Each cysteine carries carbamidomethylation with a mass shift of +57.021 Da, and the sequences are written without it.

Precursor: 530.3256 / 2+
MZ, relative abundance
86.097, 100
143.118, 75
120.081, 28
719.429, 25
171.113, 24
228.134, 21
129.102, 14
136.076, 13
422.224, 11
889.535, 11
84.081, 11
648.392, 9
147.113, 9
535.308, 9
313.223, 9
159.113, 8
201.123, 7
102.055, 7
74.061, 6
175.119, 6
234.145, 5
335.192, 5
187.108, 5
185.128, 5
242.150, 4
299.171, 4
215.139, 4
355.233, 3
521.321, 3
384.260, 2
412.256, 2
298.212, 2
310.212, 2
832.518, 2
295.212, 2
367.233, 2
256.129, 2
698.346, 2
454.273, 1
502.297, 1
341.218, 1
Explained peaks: 147.113 [y1 +K], 234.145 [y2 +S], 335.192 [y3 +T], 422.224 [y4 +S], 535.308 [y5 +L], 648.392 [y6 +I], 719.429 [y7 +A], 832.518 [y8 +I], 889.535 [y9 +G], 171.113 [b2 +GL], 228.134 [b3 +G], 341.218 [b4 +I], 412.256 [b5 +A], 129.102 [y1-H2O], 143.118 [a2], 313.223 [a4], 384.260 [a5], 521.321 [p-H2O++], 185.128 [internal IA], 201.123 [internal LS], 242.150 [internal GIA], 298.212 [internal IAI], 355.233 [internal LGIA], 74.061 [imm. T], 84.081 [imm. K-NH3], 86.097 [imm. L/I]
Assignment: GLGIAILSTSK, 99%
Modifications: none
Theoretical neutral mass: 1058.6336 Da
Precursor error: +2.9 ppm
Share of listed intensity explained: 82%
Bond coverage: 9 of 10
Cleavage: one end was not made by the enzyme
Stretches of unproven order: G1-L2

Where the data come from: Protein digestion was performed with trypsin. MS/MS acquired on Q Exactive HF.